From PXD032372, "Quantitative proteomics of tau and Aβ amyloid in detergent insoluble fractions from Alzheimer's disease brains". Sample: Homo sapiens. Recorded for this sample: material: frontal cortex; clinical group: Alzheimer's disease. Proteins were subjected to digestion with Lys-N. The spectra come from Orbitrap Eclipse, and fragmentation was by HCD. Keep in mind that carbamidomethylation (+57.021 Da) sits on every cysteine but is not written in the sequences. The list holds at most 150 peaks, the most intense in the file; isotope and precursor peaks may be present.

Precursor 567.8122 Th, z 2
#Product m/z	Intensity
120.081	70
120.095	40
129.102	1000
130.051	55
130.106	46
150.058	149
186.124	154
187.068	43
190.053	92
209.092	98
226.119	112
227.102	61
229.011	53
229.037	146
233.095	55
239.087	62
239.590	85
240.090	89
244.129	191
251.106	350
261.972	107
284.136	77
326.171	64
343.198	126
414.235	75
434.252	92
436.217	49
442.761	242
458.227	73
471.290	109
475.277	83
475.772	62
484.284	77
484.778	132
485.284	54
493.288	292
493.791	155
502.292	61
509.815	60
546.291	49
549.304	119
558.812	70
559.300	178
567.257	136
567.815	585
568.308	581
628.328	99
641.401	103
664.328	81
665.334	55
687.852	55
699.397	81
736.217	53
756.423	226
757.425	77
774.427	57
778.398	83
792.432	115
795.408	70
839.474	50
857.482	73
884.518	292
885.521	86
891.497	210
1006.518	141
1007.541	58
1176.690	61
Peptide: KDVKDLGKTM
Posterior probability: 0.99
Next best: none
Mods: none | Cleavages seen: 9 of 9 | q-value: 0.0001 | Organism: Homo sapiens | Order not fixed by the main ion series: none
Explained peaks: 150.058 = y1 +M | 251.106 = y2 +T | 436.217 = y4 +GK | 549.304 = y5 +L | 664.328 = y6 +D | 792.432 = y7 +K | 891.497 = y8 +V | 1006.518 = y9 +D | 244.129 = b2 +KD | 343.198 = b3 +V | 471.290 = b4 +K | 699.397 = b6 +DL | 756.423 = b7 +G | 884.518 = b8 +K | 442.761 = b8(2+) | 493.288 = b9(2+) +T | 233.095 = y2-18 | 774.427 = y7-18 | 226.119 = b2-18 | 227.102 = b2-17 | 326.171 = b3-17 | 434.252 = b8-17(2+) | 484.284 = b9-18(2+) | 484.778 = b9-17(2+) | 558.812 = parent-18(2+) | 559.300 = parent-17(2+) | 567.815 = parent(2+) | 186.124 = internal-GK | 414.235 = internal-KDLG | 485.284 = b9-17(2+) iso1 | 493.791 = b9(2+) iso1 | 665.334 = y6 iso1 | 757.425 = b7 iso1 | 885.521 = b8 iso1